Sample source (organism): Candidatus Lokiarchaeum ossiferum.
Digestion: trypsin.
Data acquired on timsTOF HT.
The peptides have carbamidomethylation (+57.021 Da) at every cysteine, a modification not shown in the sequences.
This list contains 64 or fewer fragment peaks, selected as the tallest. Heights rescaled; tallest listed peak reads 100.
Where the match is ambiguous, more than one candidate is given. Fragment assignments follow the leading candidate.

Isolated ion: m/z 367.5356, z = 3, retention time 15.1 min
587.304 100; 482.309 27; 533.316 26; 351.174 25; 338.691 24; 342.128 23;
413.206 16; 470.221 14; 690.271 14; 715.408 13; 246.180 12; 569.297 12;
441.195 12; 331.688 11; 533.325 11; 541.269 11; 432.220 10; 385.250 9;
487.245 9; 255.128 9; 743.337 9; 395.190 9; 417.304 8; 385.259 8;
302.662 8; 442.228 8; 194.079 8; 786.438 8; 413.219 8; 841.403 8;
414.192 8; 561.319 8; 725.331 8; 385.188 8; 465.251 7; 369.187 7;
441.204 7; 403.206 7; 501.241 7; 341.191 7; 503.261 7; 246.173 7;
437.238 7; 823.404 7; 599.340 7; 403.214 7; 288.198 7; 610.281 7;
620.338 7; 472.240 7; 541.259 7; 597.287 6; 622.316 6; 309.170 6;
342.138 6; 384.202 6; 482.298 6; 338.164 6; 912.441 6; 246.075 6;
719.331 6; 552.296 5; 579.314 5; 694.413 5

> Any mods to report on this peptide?
Modifications to report: none.

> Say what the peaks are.
ion	m/z
y2 +VK	246.180
y5 +PED	587.304
y6 +K	715.408
y7 +A	786.438
y8^2 +S	437.238
y4-H2O	472.240
y5-H2O	569.297
int. PED	342.128

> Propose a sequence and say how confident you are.
LNSAKPEDVK
Confidence in the match: confident, 99%

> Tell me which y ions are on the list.
y2, y5, y6, y7 and y8.